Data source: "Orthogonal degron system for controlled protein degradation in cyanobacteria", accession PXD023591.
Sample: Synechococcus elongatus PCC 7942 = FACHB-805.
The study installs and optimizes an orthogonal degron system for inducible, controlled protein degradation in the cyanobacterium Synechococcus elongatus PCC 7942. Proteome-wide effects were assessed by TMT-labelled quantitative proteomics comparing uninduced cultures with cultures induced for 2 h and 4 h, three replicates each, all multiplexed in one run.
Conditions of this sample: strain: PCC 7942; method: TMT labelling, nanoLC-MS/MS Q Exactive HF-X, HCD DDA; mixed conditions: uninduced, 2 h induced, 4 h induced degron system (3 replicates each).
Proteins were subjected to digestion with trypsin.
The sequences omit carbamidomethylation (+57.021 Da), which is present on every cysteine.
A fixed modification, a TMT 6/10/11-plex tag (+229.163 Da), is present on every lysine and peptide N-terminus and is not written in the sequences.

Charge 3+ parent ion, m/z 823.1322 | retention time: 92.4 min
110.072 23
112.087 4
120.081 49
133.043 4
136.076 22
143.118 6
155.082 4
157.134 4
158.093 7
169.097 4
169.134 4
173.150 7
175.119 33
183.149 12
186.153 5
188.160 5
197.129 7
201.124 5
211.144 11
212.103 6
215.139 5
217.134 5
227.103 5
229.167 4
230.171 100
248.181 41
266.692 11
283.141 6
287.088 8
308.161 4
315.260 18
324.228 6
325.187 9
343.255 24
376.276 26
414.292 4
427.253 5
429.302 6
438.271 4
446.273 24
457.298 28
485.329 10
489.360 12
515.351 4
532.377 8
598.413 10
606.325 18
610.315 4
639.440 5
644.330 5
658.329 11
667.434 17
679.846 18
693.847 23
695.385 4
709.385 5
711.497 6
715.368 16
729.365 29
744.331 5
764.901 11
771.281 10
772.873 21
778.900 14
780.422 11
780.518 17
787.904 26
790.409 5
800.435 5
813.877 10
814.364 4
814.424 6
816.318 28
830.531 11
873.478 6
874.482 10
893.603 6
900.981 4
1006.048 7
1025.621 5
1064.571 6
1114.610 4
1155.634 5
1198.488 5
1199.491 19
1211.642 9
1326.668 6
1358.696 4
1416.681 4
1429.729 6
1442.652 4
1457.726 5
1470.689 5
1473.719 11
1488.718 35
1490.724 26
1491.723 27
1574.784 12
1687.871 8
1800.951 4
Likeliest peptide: INPLLLTFDFSGICDRK
Confidence in the match: 99%
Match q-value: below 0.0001 | Measured neutral mass: 2466.375 Da
Marked peaks: 230.171 intact tag, 120.081 Imm-F, 457.298 b2, 376.276 y1, 343.255 b1, 606.325 y8(2+), 315.260 a1, 780.518 b5, 667.434 b4, 1574.784 y11, 266.692 y2(2+), 1211.642 y8, 325.187 int NPL, 532.377 y2, 1687.871 y12, 1006.048 y15(2+), 1064.571 y7, 1326.668 y9, 429.302 a2, 893.603 b6, 324.228 int PLL, 639.440 a4, 790.409 y4-17, 900.981 y13(2+), 438.271 int NPLL, 515.351 y2-17, 112.087 Imm-R-17, 133.043 Imm-C(cam), 1800.951 y13